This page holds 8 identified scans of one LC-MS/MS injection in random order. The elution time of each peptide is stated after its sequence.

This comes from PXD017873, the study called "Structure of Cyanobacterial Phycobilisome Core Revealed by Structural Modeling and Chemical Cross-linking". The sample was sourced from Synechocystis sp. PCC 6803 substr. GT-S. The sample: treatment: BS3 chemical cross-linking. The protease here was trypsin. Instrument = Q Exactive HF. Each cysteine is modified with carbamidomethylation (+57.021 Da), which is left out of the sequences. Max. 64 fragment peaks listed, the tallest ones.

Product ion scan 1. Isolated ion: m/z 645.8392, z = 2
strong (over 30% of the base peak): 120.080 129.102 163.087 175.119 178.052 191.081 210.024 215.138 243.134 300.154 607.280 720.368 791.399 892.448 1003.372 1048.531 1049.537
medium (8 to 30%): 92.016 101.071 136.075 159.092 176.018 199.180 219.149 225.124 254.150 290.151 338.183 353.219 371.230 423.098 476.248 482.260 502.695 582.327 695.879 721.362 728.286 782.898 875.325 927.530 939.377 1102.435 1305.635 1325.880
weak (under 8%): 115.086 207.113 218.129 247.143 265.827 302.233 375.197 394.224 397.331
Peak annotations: 892.448 is y(8); 215.138 is a(2); 175.119 is y(1); 791.399 is y(7); 720.368 is y(6); 607.280 is y(5); 1049.537 is y(10) 13C; 1048.531 is y(10); 300.154 is b(3); 243.134 is b(2); 371.230 is internal LGVT; 225.124 is b(2)-H2O; 476.248 is y(4); 482.260 is b(5)-H2O; 375.197 is y(3)
Candidates:
- ELGVTAIMTAER (high, 99%)
Retention time: 54.9 min

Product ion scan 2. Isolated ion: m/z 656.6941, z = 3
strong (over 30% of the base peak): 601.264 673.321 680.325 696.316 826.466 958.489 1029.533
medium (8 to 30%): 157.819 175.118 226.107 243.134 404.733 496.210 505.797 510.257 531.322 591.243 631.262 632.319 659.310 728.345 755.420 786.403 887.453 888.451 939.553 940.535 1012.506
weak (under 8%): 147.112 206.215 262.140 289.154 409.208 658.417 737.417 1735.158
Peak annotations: 826.466 is b(8); 1029.533 is y(9); 673.321 is y(5); 958.489 is y(8); 939.553 is b(9); 243.134 is internal EI; 887.453 is y(7); 404.733 is b(8)-H2O++; 510.257 is y(4); 786.403 is y(6); 1012.506 is y(9)-NH3; 505.797 is b(10)++; 409.208 is y(3); 262.140 is y(2); 147.112 is y(1); 737.417 is b(7)-H2O
Candidates:
- KPEISLSAIAATLYTFDK (high, 99%)
Retention time: 82.2 min

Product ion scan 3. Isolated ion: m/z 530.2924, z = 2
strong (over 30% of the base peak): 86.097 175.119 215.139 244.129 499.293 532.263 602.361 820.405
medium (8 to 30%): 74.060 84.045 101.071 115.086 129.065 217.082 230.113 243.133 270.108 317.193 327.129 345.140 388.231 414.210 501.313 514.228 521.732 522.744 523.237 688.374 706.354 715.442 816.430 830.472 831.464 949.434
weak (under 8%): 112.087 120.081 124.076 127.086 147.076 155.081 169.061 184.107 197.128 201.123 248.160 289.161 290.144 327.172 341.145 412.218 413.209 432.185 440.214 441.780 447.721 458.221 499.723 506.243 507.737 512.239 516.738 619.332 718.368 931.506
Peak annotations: 86.097 is imm. L/I; 602.361 is y(5); 215.139 is internal IT; 175.119 is y(1); 715.442 is y(6); 388.231 is y(3); 501.313 is y(4); 830.472 is y(7); 129.065 is b(2); 327.129 is b(4)-H2O; 101.071 is a(2); 217.082 is internal TD; 74.060 is imm. T; 345.140 is b(4); 230.113 is b(3); 289.161 is y(2); 931.506 is y(8); 458.221 is b(5); 112.087 is imm. R-NH3; 440.214 is b(5)-H2O; 197.128 is internal IT-H2O
Candidates:
- GATDITIVNR (high, 99%)
Retention time: 36.7 min

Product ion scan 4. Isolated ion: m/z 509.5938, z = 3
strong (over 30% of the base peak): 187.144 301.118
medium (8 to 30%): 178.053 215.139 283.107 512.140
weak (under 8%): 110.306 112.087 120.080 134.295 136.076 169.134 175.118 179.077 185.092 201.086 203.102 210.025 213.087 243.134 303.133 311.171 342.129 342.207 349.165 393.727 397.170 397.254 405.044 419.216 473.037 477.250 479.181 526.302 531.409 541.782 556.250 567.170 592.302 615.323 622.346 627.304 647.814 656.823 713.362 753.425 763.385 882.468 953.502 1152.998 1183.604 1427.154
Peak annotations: 187.144 is a(2); 215.139 is b(2); 647.814 is y(11)-H2O++; 953.502 is y(8); 882.468 is y(7); 656.823 is y(11)++; 526.302 is y(4); 592.302 is y(10)++; 753.425 is y(6); 397.254 is y(3); 713.362 is y(12)++; 541.782 is y(9)++; 1183.604 is y(10); 622.346 is y(5)-NH3; 627.304 is b(6)-H2O; 477.250 is y(8)++
Candidates:
- TLETEAENLEHLK (high, 99%)
Retention time: 53.5 min

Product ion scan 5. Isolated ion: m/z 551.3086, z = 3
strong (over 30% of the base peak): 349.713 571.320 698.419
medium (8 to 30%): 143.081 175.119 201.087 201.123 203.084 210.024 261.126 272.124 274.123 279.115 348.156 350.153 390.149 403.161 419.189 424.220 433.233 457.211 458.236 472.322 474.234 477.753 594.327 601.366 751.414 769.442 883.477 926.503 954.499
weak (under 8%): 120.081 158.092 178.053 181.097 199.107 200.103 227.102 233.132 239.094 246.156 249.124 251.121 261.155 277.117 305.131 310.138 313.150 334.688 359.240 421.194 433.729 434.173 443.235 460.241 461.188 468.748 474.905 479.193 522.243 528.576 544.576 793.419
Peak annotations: 698.419 is y(6); 571.320 is b(5); 349.713 is y(6)++; 601.366 is y(5); 472.322 is y(4); 175.119 is y(1); 477.753 is b(9)++; 954.499 is b(9); 458.236 is b(4); 926.503 is a(9); 751.414 is b(7)-H2O; 433.233 is b(8)-H2O++; 158.092 is y(1)-NH3; 199.107 is internal PT; 468.748 is b(9)-H2O++; 246.156 is y(2); 181.097 is internal PT-H2O; 359.240 is y(3); 334.688 is b(6)++; 227.102 is internal PE; 313.150 is internal PTN
Candidates:
- SRVDLPTNAPELIAR (high, 99%)
Retention time: 50.5 min

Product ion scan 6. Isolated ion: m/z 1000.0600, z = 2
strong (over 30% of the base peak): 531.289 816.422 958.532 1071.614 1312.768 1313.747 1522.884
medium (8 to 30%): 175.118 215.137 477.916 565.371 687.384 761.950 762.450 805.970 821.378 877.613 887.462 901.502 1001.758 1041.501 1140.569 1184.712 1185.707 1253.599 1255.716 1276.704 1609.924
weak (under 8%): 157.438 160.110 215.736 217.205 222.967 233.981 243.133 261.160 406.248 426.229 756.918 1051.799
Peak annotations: 958.532 is y(10); 1312.768 is y(14); 1522.884 is y(16); 1071.614 is y(11); 901.502 is y(9); 1255.716 is y(13); 175.118 is y(1); 1184.712 is y(12); 565.371 is internal PIGALL; 215.137 is a(2); 1609.924 is y(17); 761.950 is y(16)++; 687.384 is b(6); 243.133 is b(2); 261.160 is internal LF
Candidates:
- ELFSPIGALLGGGALSIIDR (high, 99%)
Retention time: 97.2 min

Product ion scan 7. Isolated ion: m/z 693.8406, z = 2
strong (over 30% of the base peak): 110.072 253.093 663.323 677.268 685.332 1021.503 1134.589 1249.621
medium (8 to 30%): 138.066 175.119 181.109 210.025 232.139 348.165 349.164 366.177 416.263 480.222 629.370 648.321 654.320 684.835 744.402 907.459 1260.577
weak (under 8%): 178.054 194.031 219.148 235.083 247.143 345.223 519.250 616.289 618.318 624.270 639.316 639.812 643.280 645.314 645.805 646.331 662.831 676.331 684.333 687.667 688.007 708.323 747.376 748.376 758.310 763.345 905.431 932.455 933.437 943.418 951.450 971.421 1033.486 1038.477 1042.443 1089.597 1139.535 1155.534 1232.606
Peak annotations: 110.072 is imm. H; 253.093 is b(2); 1134.589 is y(10); 1249.621 is y(11); 685.332 is p-NH3++; 1021.503 is y(9); 629.370 is y(6); 684.835 is p-H2O++; 907.459 is y(8); 348.165 is b(3)-H2O; 744.402 is y(7); 366.177 is b(3); 416.263 is y(4); 480.222 is b(4); 175.119 is y(1); 232.139 is y(2); 643.280 is b(5); 758.310 is b(6); 1232.606 is y(11)-NH3; 345.223 is y(3); 971.421 is b(8); 1155.534 is b(10); 235.083 is b(2)-H2O; 1042.443 is b(9)
Candidates:
- HDLNYDNVALGR (high, 99%)
Retention time: 39.9 min

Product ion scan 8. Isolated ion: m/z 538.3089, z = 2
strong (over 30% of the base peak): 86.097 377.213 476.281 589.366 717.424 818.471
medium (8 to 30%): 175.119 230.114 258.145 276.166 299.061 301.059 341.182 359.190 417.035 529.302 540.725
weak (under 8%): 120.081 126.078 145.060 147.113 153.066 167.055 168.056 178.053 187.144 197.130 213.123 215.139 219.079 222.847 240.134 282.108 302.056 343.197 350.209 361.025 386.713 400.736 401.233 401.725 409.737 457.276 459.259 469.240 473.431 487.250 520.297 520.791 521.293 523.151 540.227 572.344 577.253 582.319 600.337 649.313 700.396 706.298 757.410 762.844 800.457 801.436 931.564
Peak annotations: 86.097 is imm. L/I; 589.366 is y(5); 818.471 is y(7); 717.424 is y(6); 476.281 is y(4); 377.213 is y(3); 258.145 is b(3); 230.114 is internal TQ; 529.302 is p-H2O++; 359.190 is b(4); 341.182 is b(4)-H2O; 175.119 is y(1); 276.166 is y(2); 469.240 is b(5)-H2O; 215.139 is internal LT; 145.060 is b(2); 700.396 is y(6)-NH3; 487.250 is b(5); 600.337 is b(6); 457.276 is y(8)-H2O++; 240.134 is b(3)-H2O; 409.737 is y(7)++; 187.144 is internal LT-CO; 350.209 is y(6)-H2O++; 343.197 is internal LTQ; 582.319 is b(6)-H2O; 400.736 is y(7)-H2O++; 572.344 is y(5)-NH3; 459.259 is y(4)-NH3; 197.130 is internal LT-H2O
Candidates:
- SGLTQLVTTR (high, 99%)
Retention time: 44.4 min